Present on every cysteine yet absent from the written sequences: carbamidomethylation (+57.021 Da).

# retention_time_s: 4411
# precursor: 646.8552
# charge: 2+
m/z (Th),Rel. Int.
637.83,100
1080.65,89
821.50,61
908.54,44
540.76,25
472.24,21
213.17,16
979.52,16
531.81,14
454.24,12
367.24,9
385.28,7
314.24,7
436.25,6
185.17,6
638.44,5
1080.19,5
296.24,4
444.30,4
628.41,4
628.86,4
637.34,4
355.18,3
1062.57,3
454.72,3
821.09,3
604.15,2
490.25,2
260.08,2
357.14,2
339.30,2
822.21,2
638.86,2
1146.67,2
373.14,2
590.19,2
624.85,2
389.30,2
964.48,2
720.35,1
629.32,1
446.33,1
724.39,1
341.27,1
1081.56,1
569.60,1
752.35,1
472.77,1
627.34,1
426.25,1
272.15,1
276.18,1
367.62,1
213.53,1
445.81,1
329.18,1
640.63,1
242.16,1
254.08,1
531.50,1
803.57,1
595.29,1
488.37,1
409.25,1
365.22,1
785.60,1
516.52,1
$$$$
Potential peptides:
  LVTASPSFTLEK (99%)
Chemical formula: C59H97N13O19; Calculated mass: 1291.7024 Da; Bond coverage: 5 of 11; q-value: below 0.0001; Protein match: CBS domain-containing protein (AB1Y20_004148, A0AB34J731); Location: 116-127; Organism: Prymnesium parvum; Precursor neutral mass: 1291.696 Da; Order not fixed by the main ion series: L1-V2, P6-S7, F8-K12
Fragment matches: 185.17 [a(2)+], 213.17 [b(2)+], 296.24 [b(3)-H2O+], 314.24 [b(3)+], 357.14 [a(4)+], 367.24 [b(4)-H2O+], 385.28 [b(4)+], 444.30 [a(5)+], 454.24 [b(5)-H2O+], 454.72 [y(8)++], 472.24 [b(5)+], 531.81 [y(10)-H2O++], 540.76 [y(10)++], 628.41 [a(7)+], 637.34 [y(5)+], 637.83 [prec-H2O++], 821.50 [y(7)+], 908.54 [y(8)+], 979.52 [y(9)+], 1062.57 [y(10)-H2O+], 1080.65 [y(10)+], 1081.56 [y(10)+ iso1]

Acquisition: Material from Prymnesium parvum was analysed. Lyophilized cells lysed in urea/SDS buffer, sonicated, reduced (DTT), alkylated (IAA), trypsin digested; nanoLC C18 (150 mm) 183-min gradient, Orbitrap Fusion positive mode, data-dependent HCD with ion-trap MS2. The sample: strain: 12B1; material: lyophilized cell pellet; extract: tryptic peptides (urea/SDS lysate). The protease used was trypsin. MS/MS on Orbitrap Fusion, fragmentation by CID. MS2 resolution: low (0.5 m/z tolerance).